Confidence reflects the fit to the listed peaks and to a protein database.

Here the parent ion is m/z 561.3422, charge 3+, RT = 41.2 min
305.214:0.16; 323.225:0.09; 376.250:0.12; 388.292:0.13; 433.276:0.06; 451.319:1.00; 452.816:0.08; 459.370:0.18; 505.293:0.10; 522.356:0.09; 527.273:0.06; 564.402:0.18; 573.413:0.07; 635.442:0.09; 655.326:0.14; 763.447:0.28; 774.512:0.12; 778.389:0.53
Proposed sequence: [TMTpro]-AEGSEIRLAK[TMTpro]
Reliability: very high
Mods: a TMTpro tag on the N-terminus and a TMTpro tag on K10
Theoretical neutral mass: 1681.0020 Da
Error: +1.7 ppm
Intensity explained: 66%
Bond coverage: 6 of 9
Protein's organism: Homo sapiens
Measured neutral mass: 1681.005 Da
Residues whose order the peaks leave open: G3-E5, I6-R7
Assigned peaks: y1 = 451.32, y2 = 522.36, y3 = 635.44, y5++ = 452.82, b1 = 376.25, b2 = 505.29, b5 = 778.39, y4-NH3 = 774.51, whole tag = 305.21

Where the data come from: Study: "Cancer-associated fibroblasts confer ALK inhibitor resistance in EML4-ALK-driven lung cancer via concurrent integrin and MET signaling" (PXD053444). The sample material stems from Homo sapiens. Experimental condition: run type: fraction series; extract: whole proteome (no phospho-enrichment); tmt channels: vehicle (DMSO) or ALK inhibitor (AL1), monoculture or coculture with fibroblasts, 4 replicates each; fraction: 14. The protease used was trypsin. These spectra were measured on Q Exactive.